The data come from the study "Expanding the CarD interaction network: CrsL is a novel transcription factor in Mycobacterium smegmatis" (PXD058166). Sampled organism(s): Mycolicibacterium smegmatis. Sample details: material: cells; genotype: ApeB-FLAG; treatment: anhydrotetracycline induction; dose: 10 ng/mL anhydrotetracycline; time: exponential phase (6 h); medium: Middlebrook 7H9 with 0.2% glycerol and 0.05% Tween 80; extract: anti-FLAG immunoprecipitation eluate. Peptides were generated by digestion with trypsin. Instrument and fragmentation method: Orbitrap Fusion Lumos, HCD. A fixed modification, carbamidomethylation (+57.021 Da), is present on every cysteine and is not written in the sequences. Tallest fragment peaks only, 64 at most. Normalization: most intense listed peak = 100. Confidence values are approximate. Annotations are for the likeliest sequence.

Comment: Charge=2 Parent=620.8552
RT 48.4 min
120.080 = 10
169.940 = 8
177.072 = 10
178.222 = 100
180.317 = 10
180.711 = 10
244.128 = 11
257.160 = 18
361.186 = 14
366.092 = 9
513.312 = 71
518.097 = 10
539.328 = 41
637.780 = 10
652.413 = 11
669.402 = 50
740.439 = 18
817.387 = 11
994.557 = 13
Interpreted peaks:
m/z 539.328: y5
m/z 652.413: y6
m/z 994.557: y9
m/z 361.186: b3
m/z 257.160: y2-NH3
m/z 120.080: imm(F)
Peptide: FVNDLLPAPVR [highly likely]
Elemental formula: C58H93N15O15; Intensity explained: 25%; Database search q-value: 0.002; Protein: ER-bound oxygenase mpaB/mpaB'/Rubber oxygenase catalytic domain-containing protein (MSMEG_0613, A0QQ36); Location: 269-279; Neutral mass: 1239.696 Da; Residues whose order the peaks leave open: F1-V2, D4-L5, P7-R11
Probably co-isolated: TAAAFALACDQAGVPLQR/3 at m/z 620.65, with b3 244.128, y4 513.312, y6 669.402, y7 740.439